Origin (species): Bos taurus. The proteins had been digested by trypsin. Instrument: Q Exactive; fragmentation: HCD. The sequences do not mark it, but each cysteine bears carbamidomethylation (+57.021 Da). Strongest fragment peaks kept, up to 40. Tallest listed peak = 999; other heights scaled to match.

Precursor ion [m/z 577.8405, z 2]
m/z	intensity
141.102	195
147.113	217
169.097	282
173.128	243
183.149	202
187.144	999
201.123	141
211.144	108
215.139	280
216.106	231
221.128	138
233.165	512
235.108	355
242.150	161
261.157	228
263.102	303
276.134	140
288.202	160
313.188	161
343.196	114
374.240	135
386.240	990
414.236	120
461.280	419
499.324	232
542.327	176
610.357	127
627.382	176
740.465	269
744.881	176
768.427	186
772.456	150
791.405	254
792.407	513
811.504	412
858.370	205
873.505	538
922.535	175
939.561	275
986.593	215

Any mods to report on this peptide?
No.

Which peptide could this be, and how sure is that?
APITDIAVINK - 99%

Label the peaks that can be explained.
mz,ion
147.113,y1
261.157,y2
374.240,y3
772.456,y7
873.505,y8
986.593,y9
542.327,y10 2+
169.097,b2
141.102,a2

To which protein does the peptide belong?
DENN domain containing 4C (DENND4C, F1N032), residues 41 to 51.

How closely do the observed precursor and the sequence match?
The calculated value is m/z 577.8426, and the resulting error is -3.7 ppm.

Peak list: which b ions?
b2.

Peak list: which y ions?
y1, y2, y3, y7, y8, y9 and y10.